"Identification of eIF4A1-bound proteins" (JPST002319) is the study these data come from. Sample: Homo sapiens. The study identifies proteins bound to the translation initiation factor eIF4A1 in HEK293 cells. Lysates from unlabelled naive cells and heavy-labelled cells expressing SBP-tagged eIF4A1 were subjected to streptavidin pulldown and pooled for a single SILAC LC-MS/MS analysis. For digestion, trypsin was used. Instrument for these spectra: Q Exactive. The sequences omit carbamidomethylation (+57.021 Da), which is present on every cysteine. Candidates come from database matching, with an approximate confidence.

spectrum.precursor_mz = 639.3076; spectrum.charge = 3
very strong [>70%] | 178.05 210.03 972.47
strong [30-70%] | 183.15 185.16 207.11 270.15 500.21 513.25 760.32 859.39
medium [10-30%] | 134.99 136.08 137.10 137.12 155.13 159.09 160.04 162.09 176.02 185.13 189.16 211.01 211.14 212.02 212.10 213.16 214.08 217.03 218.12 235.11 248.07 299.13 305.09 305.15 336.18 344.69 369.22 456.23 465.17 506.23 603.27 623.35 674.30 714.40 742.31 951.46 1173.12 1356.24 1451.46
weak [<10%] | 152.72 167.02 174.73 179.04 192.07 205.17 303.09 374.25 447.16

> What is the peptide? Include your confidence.
FSPNSSNPIIVSCGWDK(+8)
Conf.: 99%

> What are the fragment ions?
y(1)-H2O 137.12; y(1) 155.13; imm W 159.09; a(2) 207.11; b(2) 235.11; y(2) 270.15; int. SPN 299.13; int. SCG 305.09; y(3) 456.23; int. PNSSN 500.21; y(4) 513.25; y(6)-H2O 742.31; y(6) 760.32; y(7) 859.39; y(8) 972.47

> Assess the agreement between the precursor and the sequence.
Computed m/z 639.3081, giving -0.8 ppm error.

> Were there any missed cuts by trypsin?
No site was missed.

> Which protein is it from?
Small ribosomal subunit protein RACK1 (RACK1, P63244), residues 156 to 172.

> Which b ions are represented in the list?
b2.